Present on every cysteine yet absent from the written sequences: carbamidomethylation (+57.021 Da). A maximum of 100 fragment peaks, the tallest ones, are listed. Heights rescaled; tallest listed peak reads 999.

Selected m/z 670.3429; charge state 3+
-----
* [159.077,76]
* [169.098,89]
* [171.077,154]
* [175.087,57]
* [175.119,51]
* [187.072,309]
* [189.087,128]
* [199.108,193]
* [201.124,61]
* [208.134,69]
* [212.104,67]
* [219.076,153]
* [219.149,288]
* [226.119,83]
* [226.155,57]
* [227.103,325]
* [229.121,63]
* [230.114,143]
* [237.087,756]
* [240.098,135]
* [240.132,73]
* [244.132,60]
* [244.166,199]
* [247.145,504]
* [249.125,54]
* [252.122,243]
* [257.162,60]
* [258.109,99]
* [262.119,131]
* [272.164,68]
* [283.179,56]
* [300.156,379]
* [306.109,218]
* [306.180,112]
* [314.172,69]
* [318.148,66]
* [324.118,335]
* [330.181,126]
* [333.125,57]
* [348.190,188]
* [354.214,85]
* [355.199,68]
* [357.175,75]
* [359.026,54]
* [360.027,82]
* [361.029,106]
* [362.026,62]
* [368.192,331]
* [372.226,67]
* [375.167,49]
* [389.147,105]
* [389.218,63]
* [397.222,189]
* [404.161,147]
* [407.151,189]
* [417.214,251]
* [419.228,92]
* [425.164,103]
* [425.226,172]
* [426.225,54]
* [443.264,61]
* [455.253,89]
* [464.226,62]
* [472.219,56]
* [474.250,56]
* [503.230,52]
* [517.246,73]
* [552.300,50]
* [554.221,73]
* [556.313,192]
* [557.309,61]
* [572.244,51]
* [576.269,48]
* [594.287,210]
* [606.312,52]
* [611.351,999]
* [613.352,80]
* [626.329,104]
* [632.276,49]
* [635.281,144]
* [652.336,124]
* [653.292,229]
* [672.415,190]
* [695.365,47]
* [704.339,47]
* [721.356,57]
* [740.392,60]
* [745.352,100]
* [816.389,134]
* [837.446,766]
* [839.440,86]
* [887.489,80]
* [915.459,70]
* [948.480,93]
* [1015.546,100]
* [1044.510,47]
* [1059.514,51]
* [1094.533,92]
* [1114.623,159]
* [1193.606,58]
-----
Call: GEILGGM(ox)AAVEQPEPAAQPK, secure
Modifications: oxidation on M7
Chemical formula: C86H141N23O30S
Theoretical neutral mass: 2007.9935 Da
Precursor mass error: +6.6 ppm
Explained intensity: 35%
Backbone bonds with an ion: 12 of 19
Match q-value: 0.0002
Measured neutral mass: 2008.007 Da
Interpreted peaks: 611.351 = y6, 837.446 = y8, 300.156 = b3, 368.192 = int PAAQ, 187.072 = b2, 594.287 = int PEPAAQ, 244.166 = y2, 816.389 = b9, 306.180 = y6++, 745.352 = b8, 948.480 = y9-NH3, 1094.533 = y10, 419.228 = y8++, 354.214 = y3-H2O, 159.077 = a2, 357.175 = int VEQ, 240.132 = int PAA, 915.459 = b10, 355.199 = y3-NH3, 272.164 = a3, 372.226 = y3, 443.264 = y4, 740.392 = y7, 1193.606 = y11, 226.155 = y2-H2O, 333.125 = int GGM(ox)A, 474.250 = y9-H2O++, 375.167 = int LGGM(ox), 1044.510 = b11

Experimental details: Proteolytic enzyme: trypsin. These are HCD spectra acquired on Orbitrap Exploris 240.